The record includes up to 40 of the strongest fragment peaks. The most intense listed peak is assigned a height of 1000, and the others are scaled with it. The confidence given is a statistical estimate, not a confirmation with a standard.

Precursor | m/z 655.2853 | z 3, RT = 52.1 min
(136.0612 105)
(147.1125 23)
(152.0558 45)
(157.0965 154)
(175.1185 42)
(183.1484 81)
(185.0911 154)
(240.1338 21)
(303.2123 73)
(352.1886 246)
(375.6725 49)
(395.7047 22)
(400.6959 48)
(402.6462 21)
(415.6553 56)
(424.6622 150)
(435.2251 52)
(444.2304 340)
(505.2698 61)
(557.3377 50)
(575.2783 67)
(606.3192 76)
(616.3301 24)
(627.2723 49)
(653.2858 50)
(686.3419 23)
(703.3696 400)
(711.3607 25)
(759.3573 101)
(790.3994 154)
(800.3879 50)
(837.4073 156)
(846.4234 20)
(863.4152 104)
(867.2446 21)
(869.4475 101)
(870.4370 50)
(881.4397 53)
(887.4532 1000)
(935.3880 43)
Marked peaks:
m/z 147.11: y(1)+ +K
m/z 303.21: y(2)+ +R
m/z 505.27: y(4)+ +SD
m/z 606.32: y(5)+ +T
m/z 703.37: y(6)+ +P
m/z 352.19: y(6)++
m/z 790.40: y(7)+ +S
m/z 395.70: y(7)++
m/z 887.45: y(8)+ +P
m/z 444.23: y(8)++
m/z 867.24: b(7)+
m/z 686.34: y(6)-NH3+
m/z 869.45: y(8)-H2O+
m/z 435.23: y(8)-H2O++
m/z 157.10: int. PS-CO
m/z 185.09: int. PS
Proposed peptide: TS(+79.97)SKESS(+79.97)PIPSPTSDRK [speculative]; or T(+79.97)SSKESS(+79.97)PIPSPTSDRK [speculative]; or TSS(+79.97)KESS(+79.97)PIPSPTSDRK [speculative]; or TSSKES(+79.97)S(+79.97)PIPSPTSDRK [speculative]
Neutral mass: 1962.834 Da

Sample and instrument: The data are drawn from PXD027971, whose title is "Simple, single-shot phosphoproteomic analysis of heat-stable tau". The study covers Macaca mulatta and Rattus norvegicus. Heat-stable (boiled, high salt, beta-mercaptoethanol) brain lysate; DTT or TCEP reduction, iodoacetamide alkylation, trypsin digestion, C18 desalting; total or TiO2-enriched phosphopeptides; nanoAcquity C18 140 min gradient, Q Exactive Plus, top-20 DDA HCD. Digested with trypsin.